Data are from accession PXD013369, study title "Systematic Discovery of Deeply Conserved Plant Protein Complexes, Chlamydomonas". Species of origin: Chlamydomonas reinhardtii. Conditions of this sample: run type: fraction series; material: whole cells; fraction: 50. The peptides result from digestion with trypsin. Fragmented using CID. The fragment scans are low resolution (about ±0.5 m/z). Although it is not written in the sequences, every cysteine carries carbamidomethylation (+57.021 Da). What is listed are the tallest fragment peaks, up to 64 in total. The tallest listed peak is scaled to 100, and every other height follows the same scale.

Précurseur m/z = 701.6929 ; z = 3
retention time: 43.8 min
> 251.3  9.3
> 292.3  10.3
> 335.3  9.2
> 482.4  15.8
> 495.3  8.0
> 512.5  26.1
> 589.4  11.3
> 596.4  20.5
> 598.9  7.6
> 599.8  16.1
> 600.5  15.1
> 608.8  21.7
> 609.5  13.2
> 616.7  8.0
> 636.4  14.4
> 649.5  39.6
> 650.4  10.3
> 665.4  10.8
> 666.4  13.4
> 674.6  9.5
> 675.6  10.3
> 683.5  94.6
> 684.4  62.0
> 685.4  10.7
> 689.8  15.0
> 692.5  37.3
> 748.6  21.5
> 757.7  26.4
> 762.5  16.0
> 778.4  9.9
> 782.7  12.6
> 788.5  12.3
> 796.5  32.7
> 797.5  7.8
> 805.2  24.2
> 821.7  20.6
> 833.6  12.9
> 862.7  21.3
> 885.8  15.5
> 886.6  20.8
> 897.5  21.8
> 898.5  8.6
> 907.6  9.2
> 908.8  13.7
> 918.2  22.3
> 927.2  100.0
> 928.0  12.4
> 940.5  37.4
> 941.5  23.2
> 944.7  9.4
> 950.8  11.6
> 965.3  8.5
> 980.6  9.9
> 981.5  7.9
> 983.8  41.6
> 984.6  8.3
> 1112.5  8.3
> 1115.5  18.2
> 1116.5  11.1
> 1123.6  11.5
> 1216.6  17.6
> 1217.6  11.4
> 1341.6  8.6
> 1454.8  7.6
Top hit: HLEDLGLESEFALHSHIR
Match probability: 99%
Modifications: none
Chemical formula: C93H143N27O29
Mass error: +1.1 ppm
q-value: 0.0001
Protein: Elongation factor 3 (CHLRE_04g222700v5, A8ISZ1)
Protein's organism: Chlamydomonas reinhardtii
Observed mass: 2102.057 Da
Residues the ladder does not order: S9-E10, S15-H16
Interpreted peaks: y16^2+ = 927.2, y17^2+ = 983.8, y5 = 649.5, b14^2+ = 796.5, y4 = 512.5, y14^2+ = 805.2, y13^2+ = 748.6, y15^2+ = 862.7, y6 = 762.5, b16^2+ = 908.8, y7 = 833.6, b10 = 1123.6, b6 = 665.4, y5 iso1 = 650.4, b7 = 778.4, y8 = 980.6, b2 = 251.3, b8 = 907.6, b12 = 1341.6, b17^2+ = 965.3, b4 = 495.3, y8 iso1 = 981.5, y10^2+ = 598.9, b13 = 1454.8